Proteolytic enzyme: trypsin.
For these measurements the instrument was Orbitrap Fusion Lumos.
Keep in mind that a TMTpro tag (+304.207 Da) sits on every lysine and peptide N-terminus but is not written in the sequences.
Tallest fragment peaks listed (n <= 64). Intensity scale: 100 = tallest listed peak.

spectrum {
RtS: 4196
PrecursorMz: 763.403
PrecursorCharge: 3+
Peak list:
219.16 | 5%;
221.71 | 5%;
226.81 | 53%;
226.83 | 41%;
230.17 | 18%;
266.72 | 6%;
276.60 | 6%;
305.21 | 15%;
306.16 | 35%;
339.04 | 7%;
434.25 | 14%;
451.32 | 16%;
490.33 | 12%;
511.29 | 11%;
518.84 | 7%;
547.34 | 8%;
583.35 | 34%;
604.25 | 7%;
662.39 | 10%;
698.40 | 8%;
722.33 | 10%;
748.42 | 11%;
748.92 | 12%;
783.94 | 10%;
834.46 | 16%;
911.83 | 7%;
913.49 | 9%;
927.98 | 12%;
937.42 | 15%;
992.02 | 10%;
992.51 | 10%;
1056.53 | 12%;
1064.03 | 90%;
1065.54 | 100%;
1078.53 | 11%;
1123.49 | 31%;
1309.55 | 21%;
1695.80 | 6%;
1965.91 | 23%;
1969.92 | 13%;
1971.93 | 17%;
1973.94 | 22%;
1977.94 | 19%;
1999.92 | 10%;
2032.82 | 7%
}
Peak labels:
cleaved tag: 305.21
y_2: 306.16
b_1: 434.25
b_3^2: 490.33
b_4^2: 518.84
b_2: 547.34
b_5^2: 583.35
y_4-NH3: 604.25
y_5: 722.33
b_8^2: 748.42
b_8^2 13C: 748.92
b_9^2: 783.94
b_10^2: 834.46
y_13^2: 927.98
y_8: 937.42
b_12^2: 992.02
y_9: 1123.49
y_11: 1309.55
Interpretation: EIKGEWGSATWEMR
How sure: confident, 99%
Modified residues: only the fixed ones
Formula: C90[13C]14H160N22[15N]4O29S
Monoisotopic mass: 2287.1916 Da
Explained intensity: 34%
Residues whose order the peaks leave open: G7-S8, W11-E12, M13-R14